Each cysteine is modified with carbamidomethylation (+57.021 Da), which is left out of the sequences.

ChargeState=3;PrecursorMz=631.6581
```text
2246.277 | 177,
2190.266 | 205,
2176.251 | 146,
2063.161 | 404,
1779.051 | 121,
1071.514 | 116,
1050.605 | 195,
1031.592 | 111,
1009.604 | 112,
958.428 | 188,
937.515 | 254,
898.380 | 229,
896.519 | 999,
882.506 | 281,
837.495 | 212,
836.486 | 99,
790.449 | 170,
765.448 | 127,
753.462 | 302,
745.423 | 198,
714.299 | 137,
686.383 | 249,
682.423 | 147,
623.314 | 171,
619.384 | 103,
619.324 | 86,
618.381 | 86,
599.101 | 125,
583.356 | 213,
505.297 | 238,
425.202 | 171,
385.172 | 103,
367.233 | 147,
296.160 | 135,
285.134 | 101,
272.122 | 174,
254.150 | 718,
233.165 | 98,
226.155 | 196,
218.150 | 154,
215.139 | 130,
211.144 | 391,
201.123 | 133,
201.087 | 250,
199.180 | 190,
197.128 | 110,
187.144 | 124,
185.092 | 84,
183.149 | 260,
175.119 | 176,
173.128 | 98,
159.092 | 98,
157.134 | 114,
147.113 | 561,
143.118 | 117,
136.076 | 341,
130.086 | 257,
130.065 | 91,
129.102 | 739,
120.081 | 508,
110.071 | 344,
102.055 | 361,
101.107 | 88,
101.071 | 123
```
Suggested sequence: SPHFWNELEAVHSLVK
Est. probability: 99%
Calculated monoisotopic mass: 1891.9581 Da; Error: -3.0 ppm; Matched intensity: 32%; Bonds covered: 8 of 15; Stretches of unproven order: S1-P2, H3-N6, H12-V15
Fragment matches:
| m/z | ion |
|---|---|
| 147.113 | y1 |
| 583.356 | y5 |
| 682.423 | y6 |
| 753.462 | y7 |
| 882.506 | y8 |
| 185.092 | b2 |
| 385.172 | b6++ |
| 898.380 | b7 |
| 129.102 | y1-H2O |
| 130.086 | y1-NH3 |
| 215.139 | y4-NH3++ |
| 101.107 | immonium K |
| 102.055 | immonium E |
| 110.071 | immonium H |
| 120.081 | immonium F |
| 159.092 | immonium W |

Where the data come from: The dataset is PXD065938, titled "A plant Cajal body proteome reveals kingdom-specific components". Sample source (organism): Nicotiana benthamiana. Sample conditions: material: leaf nuclear fractions and isolated Cajal bodies; extract: fluorescence-activated sorted nuclei and particles, crosslink reversed; method: label-free, Orbitrap Exploris 480, top20 HCD; pooled peak list. Protein cleavage by trypsin. The peak lists were processed by MaxQuant, which moves fragments of known charge to their 1+ m/z.